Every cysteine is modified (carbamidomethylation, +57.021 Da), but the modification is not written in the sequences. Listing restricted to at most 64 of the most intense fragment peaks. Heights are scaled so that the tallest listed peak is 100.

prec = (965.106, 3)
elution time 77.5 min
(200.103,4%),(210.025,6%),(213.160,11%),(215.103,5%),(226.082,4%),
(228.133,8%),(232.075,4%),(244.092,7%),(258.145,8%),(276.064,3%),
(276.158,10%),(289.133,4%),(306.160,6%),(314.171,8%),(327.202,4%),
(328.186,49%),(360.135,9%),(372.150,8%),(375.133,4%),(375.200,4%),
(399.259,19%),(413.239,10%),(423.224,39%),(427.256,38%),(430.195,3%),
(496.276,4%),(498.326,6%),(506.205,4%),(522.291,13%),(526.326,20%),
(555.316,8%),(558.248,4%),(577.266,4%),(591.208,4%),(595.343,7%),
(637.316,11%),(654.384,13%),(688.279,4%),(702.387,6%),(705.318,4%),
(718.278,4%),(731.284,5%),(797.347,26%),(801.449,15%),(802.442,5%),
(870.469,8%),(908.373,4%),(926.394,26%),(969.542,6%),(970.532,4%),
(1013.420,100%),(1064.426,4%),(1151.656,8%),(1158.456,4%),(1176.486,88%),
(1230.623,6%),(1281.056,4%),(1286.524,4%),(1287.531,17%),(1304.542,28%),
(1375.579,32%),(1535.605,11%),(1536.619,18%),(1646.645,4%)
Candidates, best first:
1) VLDVVQFSVNEQCAQYSECDVFEK	99%
Calculated monoisotopic mass: 2892.2946 Da | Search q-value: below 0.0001 | From protein: alpha-galactosidase (SMACR_08771, A0A8S8ZFF5) | Taxon: Sordaria macrospora | Precursor neutral mass: 2892.296 Da
Matched peaks: 276.158 is y2 +EK, 423.224 is y3 +F, 522.291 is y4 +V, 637.316 is y5 +D, 797.347 is y6 +C, 926.394 is y7 +E, 1013.420 is y8 +S, 1176.486 is y9 +Y, 1304.542 is y10 +Q, 1375.579 is y11 +A, 1535.605 is y12 +C, 213.160 is b2 +VL, 328.186 is b3 +D, 427.256 is b4 +V, 526.326 is b5 +V, 654.384 is b6 +Q, 801.449 is b7 +F, 1230.623 is b11, 258.145 is y2-H2O, 908.373 is y7-H2O, 1286.524 is y10-H2O, 1287.531 is y10-NH3, 1646.645 is y13-NH3, 870.469 is b8-H2O, 969.542 is b9-H2O, 970.532 is b9-NH3, 399.259 is a4, 498.326 is a5, 200.103 is int AQ, 215.103 is int DV, 226.082 is int NE-H2O, 228.133 is int VQ, 232.075 is int CA, 244.092 is int NE, 276.064 is int CD, 314.171 is int DVV, 327.202 is int VVQ, 360.135 is int QCA, 372.150 is int NEQ, 375.133 is int CDV, 375.200 is int VQF, 430.195 is int SVNE, 1536.619 is y12+i

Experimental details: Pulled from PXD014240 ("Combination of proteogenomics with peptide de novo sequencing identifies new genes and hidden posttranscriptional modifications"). The sample is from Sordaria macrospora. Conditions of this sample: strain: R19027 (wild type); genotype: wild type; genome: PRJNA391581; material: mycelium; time: 7 days; medium: BMM liquid medium; method: trypsin digestion, pH 8. Proteins were cut into peptides with trypsin.